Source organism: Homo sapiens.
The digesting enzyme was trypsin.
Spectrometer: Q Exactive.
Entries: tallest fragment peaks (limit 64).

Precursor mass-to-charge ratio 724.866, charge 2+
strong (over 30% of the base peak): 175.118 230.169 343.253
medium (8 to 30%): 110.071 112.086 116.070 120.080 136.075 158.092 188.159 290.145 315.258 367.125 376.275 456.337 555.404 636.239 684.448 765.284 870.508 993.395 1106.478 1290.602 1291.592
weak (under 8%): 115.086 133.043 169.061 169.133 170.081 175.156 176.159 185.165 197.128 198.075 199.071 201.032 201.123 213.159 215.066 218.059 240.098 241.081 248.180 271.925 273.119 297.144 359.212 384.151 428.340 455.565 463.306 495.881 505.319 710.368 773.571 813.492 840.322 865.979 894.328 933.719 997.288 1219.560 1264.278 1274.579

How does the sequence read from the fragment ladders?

Precursor (2+) at m/z 724.866: neutral mass 1447.717 Da.

Beginning at water plus a proton (19.018), read the y ions from the C-terminus:
y1 175.118: +156.100 = R
y2 290.145: +115.027 = D
y? 636.239: +346.094 = a gap consistent with C(+57.02) + W
y? 765.284: +129.045 = E
y? 894.328: +129.044 = E
y? 993.395: +99.067 = V
y? 1106.478: +113.083 = L/I
Subtracting the last y ion from MH+: 342.25 = L/I with the terminal +229.16

b ions, from the N-terminus, starting at a proton (1.007):
b1 343.253: +342.246 = L/I with the terminal +229.16
b2 456.337: +113.084 = L/I
b3 555.404: +99.067 = V
b4 684.448: +129.044 = E
b5 813.492: +129.044 = E
b6 870.508: +57.016 = G

Between the cleavages of b 870.508 and y 290.145, by the precursor mass: 289.08 = a gap consistent with C(+57.02) + E

These singly charged ions give only part of the sequence: (tmt)-LLVEEG<gap 289.08>DR. Leu and Ile weigh the same, so both are written L.

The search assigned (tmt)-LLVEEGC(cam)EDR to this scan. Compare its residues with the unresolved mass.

C(cam)E weighs 289.073, for the gap of 289.08.
Whole peptide: calculated 1447.718 Da, measured 1447.717.

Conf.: confident
Assigned peaks: R-NH3 immonium = 112.086 | C(cam) immonium = 133.043 | y1-NH3 = 158.092 | y1 = 175.118 | internal LV-CO = 185.165 | internal LV = 213.159 | internal GC(cam) = 218.059 | tag ion = 230.169 | y2-NH3 = 273.119 | y2 = 290.145 | a1 = 315.258 | b1 = 343.253 | a2 = 428.340 | b2 = 456.337 | b3 = 555.404 | y5 = 636.239 | b4 = 684.448 | y6 = 765.284 | b5 = 813.492 | b6 = 870.508 | y7 = 894.328 | y8 = 993.395 | y9 = 1106.478